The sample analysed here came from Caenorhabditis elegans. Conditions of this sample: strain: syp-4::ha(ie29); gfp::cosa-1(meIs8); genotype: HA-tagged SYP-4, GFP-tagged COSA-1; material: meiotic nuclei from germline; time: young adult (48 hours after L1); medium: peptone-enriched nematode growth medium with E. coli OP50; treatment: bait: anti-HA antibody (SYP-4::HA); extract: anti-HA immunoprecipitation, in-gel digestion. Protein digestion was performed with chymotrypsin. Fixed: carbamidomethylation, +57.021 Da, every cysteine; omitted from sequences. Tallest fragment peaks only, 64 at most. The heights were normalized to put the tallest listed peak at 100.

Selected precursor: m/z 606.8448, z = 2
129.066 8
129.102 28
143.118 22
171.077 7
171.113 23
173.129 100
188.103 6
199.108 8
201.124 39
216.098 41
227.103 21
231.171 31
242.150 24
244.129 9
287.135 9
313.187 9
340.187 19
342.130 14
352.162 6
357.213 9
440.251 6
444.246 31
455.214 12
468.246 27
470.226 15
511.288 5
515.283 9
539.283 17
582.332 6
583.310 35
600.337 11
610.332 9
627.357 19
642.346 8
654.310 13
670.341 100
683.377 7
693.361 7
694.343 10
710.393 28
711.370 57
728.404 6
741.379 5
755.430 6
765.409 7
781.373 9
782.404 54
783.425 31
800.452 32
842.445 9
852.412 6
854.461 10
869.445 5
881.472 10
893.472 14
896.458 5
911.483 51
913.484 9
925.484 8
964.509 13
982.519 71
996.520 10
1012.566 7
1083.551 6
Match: TVKDPELQAVL (confidence 99%)
Elemental formula: C54H93N13O18; Calculated monoisotopic mass: 1211.6762 Da; Error: -0.9 ppm; Share of listed intensity explained: 50%; Backbone bonds with an ion: 6 of 10; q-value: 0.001; From protein: Peptidase M24 domain-containing protein (CELE_W08E12.7, Q9N5B3); Location: 359-369; Organism: Caenorhabditis elegans; Measured neutral mass: 1211.675 Da; Order not shown by the fragments: T1-V2, K3-D4, P5-E6, V10-L11
Marked peaks:
173.129  a2
201.124  b2
231.171  y2
313.187  internal LQA
340.187  internal PEL
342.130  internal DPE
440.251  internal VKDP
444.246  b4
455.214  internal DPEL
468.246  internal PELQ
470.226  internal KDPE
539.283  internal PELQA
642.346  a6
670.341  b6
755.430  a7
765.409  b7-H2O
783.425  b7
893.472  b8-H2O
911.483  b8
964.509  b9-H2O
982.519  b9
1012.566  y9